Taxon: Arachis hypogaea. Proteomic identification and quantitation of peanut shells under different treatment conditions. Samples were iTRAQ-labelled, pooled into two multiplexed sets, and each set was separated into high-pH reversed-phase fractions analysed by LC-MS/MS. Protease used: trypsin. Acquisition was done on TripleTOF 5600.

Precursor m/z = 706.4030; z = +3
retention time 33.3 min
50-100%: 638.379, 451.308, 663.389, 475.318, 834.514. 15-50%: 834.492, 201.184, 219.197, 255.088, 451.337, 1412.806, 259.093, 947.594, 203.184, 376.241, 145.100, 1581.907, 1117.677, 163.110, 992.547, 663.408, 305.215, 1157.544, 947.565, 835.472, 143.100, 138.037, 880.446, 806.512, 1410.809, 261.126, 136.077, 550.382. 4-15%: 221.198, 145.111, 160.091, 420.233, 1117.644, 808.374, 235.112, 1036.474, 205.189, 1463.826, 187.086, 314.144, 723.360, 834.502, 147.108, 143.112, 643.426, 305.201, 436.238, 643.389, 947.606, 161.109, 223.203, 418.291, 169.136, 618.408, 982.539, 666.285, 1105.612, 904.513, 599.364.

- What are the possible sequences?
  {"[+304.2054]-AVYPVLTSFATPDK[+304.2054]": 0.99}

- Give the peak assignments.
  663.389 = y3 | 835.472 = y5 | 982.539 = y6 | 475.318 = b2 | 638.379 = b3 | 834.502 = b5 | 947.594 = b6 | 1117.644 = b8-18 | 136.077 = immonium Y